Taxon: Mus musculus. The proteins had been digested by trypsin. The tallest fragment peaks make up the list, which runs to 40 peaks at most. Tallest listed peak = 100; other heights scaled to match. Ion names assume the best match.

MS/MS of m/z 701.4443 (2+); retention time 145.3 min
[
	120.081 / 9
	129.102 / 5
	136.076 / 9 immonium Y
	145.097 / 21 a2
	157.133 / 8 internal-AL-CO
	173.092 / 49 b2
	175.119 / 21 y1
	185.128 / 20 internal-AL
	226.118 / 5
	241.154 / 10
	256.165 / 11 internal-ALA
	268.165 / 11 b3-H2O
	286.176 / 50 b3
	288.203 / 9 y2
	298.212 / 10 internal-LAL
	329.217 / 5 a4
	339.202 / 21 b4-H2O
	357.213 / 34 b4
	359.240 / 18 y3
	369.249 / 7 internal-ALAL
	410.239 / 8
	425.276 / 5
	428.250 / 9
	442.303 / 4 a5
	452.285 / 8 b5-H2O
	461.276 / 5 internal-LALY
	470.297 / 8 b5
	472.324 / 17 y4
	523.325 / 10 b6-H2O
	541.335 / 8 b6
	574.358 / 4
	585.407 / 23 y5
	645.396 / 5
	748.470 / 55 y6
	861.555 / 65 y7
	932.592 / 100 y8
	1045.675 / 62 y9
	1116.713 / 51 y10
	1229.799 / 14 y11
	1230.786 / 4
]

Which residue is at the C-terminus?
It is arginine (R).

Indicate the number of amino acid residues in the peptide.
Peptide length = 13 residues.

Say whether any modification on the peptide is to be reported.
No modification to report.

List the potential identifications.
  TALALALYLLALR [confident, 99%]

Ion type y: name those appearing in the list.
y1, y2, y3, y4, y5, y6, y7, y8, y9, y10 and y11.

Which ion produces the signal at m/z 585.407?
The peak at m/z 585.407 is the ion y5, which here means the last 5 residues (LLALR), charge 1+.

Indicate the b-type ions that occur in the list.
b2, b3, b4, b5 and b6.

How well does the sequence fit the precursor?
Theory gives m/z 701.4450; the error is then -1.1 ppm.